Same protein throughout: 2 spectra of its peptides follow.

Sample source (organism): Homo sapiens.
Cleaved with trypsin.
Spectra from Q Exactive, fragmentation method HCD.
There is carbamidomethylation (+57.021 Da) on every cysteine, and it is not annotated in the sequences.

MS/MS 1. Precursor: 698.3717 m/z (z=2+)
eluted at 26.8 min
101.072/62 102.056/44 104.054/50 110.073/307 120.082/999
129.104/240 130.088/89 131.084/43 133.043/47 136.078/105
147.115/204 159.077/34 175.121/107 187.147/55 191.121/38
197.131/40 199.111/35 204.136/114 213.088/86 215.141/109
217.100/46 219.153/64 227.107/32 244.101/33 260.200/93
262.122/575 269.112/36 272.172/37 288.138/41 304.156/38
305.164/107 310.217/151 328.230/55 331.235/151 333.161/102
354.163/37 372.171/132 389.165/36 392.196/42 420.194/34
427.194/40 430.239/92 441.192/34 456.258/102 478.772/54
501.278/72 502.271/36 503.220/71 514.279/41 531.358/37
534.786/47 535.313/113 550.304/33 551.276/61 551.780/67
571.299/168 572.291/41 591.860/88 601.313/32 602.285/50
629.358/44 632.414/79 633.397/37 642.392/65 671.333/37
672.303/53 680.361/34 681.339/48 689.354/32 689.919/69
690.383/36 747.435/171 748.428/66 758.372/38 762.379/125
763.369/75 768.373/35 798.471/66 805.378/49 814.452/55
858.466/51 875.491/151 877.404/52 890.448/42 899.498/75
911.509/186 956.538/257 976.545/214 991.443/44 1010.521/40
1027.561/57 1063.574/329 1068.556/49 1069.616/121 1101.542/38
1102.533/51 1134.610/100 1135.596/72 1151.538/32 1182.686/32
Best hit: GGFASTQDTTVALK - almost certain
Interpreted peaks:
imm. F 120.082
b3 262.122
y10 1063.574
y1-H2O 129.104
y9 976.545
y1 147.115
y7 747.435
y3 331.235
y8 875.491
a4 305.164
b4 333.161
y11 1134.610
y2 260.200
y1-NH3 130.088
y6 632.414
imm. Q 101.072
y8-NH3 858.466
a5 392.196
y5 531.358
b5 420.194
precursor-H2O++ 689.354

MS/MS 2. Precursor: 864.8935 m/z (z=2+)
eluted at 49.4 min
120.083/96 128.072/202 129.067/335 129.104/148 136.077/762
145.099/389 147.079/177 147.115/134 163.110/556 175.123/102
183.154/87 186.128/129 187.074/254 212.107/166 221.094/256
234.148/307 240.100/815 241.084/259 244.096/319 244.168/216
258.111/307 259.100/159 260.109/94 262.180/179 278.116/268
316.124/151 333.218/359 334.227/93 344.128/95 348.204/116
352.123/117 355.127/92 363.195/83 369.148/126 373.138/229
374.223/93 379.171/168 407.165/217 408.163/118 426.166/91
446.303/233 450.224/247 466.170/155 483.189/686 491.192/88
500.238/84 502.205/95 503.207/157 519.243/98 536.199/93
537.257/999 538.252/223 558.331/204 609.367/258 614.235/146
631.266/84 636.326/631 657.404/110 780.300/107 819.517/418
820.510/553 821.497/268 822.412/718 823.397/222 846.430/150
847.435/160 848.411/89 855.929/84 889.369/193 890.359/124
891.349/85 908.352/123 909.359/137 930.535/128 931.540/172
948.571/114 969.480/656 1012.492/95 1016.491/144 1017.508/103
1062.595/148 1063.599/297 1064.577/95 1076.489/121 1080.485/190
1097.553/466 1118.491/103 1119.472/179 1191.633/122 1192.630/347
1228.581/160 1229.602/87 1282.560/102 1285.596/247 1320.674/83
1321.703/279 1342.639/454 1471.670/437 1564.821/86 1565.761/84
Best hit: EQEGGMQFWVSSESK - almost certain
Interpreted peaks:
y5 537.257
b2-H2O 240.100
y7 822.412
b5-H2O 483.189
y8 969.480
y6 636.326
y13 1471.670
internal EGG 244.096
b2 258.111
y2 234.148
b2-NH3 241.084
y4 450.224
y11 1285.596
b8-H2O 889.369
y10 1228.581
y1-H2O 129.104
b6-H2O 614.235
y1 147.115
b3-H2O 369.148
y5-H2O 519.243
imm. F 120.083
b4-H2O 426.166
y3 363.195

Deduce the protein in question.
CD109 antigen (CD109, Q6YHK3).

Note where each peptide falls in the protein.
EQEGGMQFWVSSESK (1116-1130), GGFASTQDTTVALK (1176-1189).

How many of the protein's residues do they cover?
Covered: 29 of 1445 residues = 2%.